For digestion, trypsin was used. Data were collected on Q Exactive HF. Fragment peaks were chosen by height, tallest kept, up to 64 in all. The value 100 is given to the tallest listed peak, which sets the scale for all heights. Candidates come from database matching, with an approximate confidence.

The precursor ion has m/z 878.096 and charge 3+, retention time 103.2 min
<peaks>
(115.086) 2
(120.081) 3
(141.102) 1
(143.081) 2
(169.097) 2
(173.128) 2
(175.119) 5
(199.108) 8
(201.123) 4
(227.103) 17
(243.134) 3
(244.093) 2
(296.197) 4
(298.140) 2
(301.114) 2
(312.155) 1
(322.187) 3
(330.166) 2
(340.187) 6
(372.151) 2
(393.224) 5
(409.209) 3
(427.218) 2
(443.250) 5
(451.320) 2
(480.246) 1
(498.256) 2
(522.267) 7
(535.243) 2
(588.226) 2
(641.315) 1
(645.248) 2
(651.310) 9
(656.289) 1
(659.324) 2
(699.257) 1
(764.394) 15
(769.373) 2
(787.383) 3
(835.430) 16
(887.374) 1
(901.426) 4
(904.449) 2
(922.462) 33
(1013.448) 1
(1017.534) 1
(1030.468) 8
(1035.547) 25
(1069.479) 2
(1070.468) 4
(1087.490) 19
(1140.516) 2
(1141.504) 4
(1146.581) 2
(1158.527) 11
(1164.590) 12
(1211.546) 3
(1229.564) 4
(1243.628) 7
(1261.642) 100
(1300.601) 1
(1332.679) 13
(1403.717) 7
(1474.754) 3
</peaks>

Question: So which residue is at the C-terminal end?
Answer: Arginine, symbol R.

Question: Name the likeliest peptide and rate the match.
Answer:
* LSLESEGANEGAAAAPELSALEEAFR: 99%

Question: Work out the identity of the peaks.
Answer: int. AA-CO at 115.086 | Imm-F at 120.081 | int. AP-CO at 141.102 | int. AA at 143.081 | int. AP at 169.097 | a2 at 173.128 | y1 at 175.119 | int. PE-CO at 199.108 | b2 at 201.123 | int. PE at 227.103 | int. LE at 243.134 | int. NE at 244.093 | b3-H2O at 296.197 | int. APE at 298.140 | int. NEG at 301.114 | int. SLE-H2O at 312.155 | y2 at 322.187 | int. SLE at 330.166 | int. PEL at 340.187 | int. EGAN at 372.151 | y3 at 393.224 | y7-H2O++ at 409.209 | int. PELS at 427.218 | b4 at 443.250 | int. PELSA at 498.256 | y4 at 522.267 | b6-H2O at 641.315 | y5 at 651.310 | b6 at 659.324 | y6 at 764.394 | b8-H2O at 769.373 | b8 at 787.383 | y7 at 835.430 | b9 at 901.426 | y8-H2O at 904.449 | y8 at 922.462 | b10-NH3 at 1013.448 | y9-H2O at 1017.534 | b10 at 1030.468 | y9 at 1035.547 | b11-H2O at 1069.479 | b11-NH3 at 1070.468 | b11 at 1087.490 | b12-H2O at 1140.516 | b12-NH3 at 1141.504 | y10-H2O at 1146.581 | b12 at 1158.527 | y10 at 1164.590 | b13-H2O at 1211.546 | b13 at 1229.564 | y11-H2O at 1243.628 | y11 at 1261.642 | b14 at 1300.601 | y12 at 1332.679 | y13 at 1403.717 | y14 at 1474.754

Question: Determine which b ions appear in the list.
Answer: b2, b4, b6, b8, b9, b10, b11, b12, b13 and b14.

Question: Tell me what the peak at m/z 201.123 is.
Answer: m/z 201.123 is assigned as b2, that is, the first 2 residues (LS), charge 1+.

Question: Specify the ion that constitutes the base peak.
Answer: m/z 1261.642 is identified as y11, representing the last 11 residues (PELSALEEAFR), charge 1+.

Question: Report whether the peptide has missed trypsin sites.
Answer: No site was missed.